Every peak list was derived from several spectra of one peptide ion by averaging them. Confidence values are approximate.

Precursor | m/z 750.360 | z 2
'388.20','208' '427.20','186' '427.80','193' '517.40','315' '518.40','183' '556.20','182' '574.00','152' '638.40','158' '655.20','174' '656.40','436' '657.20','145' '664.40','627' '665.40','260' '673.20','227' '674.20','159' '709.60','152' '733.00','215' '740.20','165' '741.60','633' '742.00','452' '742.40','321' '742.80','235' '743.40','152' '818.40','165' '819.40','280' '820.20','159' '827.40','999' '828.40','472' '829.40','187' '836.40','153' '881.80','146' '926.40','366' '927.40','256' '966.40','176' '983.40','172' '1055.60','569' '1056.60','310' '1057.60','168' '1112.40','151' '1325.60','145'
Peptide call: ASNTAEVYFENVR - 99%
Modified residues: none; Monoisotopic mass: 1498.7052 Da; Bonds covered: 7 of 12
Peak labels: {"388.20": "y3", "427.20": "b5-H2O", "517.40": "y4", "556.20": "b6-H2O", "574.00": "b6", "655.20": "b7-H2O", "664.40": "y5", "665.40": "y5 13C", "673.20": "b7", "741.60": "precursor-H2O++", "818.40": "b8-H2O", "819.40": "b8-NH3", "827.40": "y6", "828.40": "y6 13C", "836.40": "b8", "926.40": "y7", "927.40": "y7 13C", "966.40": "b9-NH3", "983.40": "b9", "1055.60": "y8", "1056.60": "y8 13C", "1112.40": "b10", "1325.60": "b12"}

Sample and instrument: Organism: Danio rerio. Precursor fragmentation: CID. Fragment masses are of low resolution, good to about 0.5 m/z.